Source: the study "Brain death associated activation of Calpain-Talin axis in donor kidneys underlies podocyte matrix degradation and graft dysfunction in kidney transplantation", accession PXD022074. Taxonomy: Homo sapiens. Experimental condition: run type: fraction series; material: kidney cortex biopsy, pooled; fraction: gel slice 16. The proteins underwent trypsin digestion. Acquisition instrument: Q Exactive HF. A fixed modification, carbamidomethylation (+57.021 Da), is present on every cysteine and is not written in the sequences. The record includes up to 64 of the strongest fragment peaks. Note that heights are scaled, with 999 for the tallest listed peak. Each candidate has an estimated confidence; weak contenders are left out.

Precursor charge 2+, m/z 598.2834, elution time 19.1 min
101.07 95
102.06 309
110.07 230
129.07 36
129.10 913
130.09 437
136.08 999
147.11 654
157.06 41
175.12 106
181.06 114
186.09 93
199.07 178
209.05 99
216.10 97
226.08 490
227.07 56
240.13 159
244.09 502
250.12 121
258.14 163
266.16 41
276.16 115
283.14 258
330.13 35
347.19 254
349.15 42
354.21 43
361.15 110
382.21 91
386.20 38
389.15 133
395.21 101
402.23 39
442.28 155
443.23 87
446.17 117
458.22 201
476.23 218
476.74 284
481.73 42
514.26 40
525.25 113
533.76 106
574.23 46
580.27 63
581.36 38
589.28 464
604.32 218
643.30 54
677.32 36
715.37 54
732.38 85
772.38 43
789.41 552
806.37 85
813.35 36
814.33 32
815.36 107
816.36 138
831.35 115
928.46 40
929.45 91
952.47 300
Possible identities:
1. ENYGQKEAEK - high, 99%
Calculated monoisotopic mass: 1194.5517 Da; Mass error: +0.5 ppm; Backbone bonds with an ion: 8 of 9; Protein: Farnesyl pyrophosphate synthase (FDPS, P14324); Position in protein: 354-363; Residues whose order the peaks leave open: Q5-K6
Fragment ions: Imm-Q (101.07) | a(1) (102.06) | y(1)-H2O (129.10) | y(1)-NH3 (130.09) | Imm-Y (136.08) | y(1) (147.11) | internal GQ (186.09) | a(2) (216.10) | b(2)-H2O (226.08) | b(2)-NH3 (227.07) | b(2) (244.09) | y(2)-H2O (258.14) | y(2) (276.16) | internal EAE (330.13) | y(3) (347.19) | internal YGQ (349.15) | y(7)-H2O 2+ (386.20) | b(3)-H2O (389.15) | y(7) 2+ (395.21) | internal GQKE (443.23) | b(4)-H2O (446.17) | y(4)-H2O (458.22) | y(4) (476.23) | y(8) 2+ (476.74) | y(9)-NH3 2+ (525.25) | y(9) 2+ (533.76) | b(5)-H2O (574.23) | precursor-H2O 2+ (589.28) | y(6)-NH3 (715.37) | y(6) (732.38) | y(7)-NH3 (772.38) | y(7) (789.41) | y(8) (952.47)